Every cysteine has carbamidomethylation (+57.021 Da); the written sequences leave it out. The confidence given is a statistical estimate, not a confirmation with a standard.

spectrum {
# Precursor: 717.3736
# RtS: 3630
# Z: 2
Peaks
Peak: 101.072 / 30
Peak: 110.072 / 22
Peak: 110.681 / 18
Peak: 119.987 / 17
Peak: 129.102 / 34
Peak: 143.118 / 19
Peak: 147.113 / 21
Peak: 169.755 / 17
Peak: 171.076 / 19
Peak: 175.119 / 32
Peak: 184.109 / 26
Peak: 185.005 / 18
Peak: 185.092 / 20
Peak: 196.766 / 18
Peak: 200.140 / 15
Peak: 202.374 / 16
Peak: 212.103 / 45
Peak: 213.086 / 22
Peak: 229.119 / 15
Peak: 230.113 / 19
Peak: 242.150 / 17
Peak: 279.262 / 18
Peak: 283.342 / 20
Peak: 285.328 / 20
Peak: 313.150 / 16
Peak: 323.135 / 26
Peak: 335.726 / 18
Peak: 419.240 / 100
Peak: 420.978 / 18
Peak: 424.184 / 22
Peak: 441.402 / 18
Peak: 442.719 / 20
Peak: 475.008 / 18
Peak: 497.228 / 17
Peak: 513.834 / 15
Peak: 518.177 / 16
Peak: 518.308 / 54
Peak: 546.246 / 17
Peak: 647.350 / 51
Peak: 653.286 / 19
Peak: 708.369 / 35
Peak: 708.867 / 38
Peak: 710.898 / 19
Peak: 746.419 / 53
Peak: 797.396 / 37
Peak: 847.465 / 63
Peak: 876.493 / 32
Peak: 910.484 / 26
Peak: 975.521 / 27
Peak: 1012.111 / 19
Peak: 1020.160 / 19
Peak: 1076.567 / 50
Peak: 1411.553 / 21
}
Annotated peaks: 175.119 y1 | 419.240 y3 | 518.308 y4 | 647.350 y5 | 746.419 y6 | 847.465 y7 | 975.521 y8 | 1076.567 y9 | 230.113 b2 | 212.103 b2-H2O | 213.086 b2-NH3 | 101.072 a1 | 708.369 parent-H2O++ | 708.867 parent-NH3++ | 229.119 int. VE
Assignment: QTQTQTVEVPFR
Confidence: near certain
Molecular formula: C62H100N18O21 | Theoretical neutral mass: 1432.7310 Da | Precursor error: +1.1 ppm | Matched intensity: 45% | Backbone bonds with an ion: 9 of 11 | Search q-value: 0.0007 | Neutral mass: 1432.733 Da | Residues whose order the peaks leave open: Q1-T2, P10-F11

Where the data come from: Taxonomy: Dicentrarchus labrax. Experimental condition: material: liver; time: 85 days of feeding. Protein cleavage by trypsin. The experiment used Q Exactive as its mass spectrometer.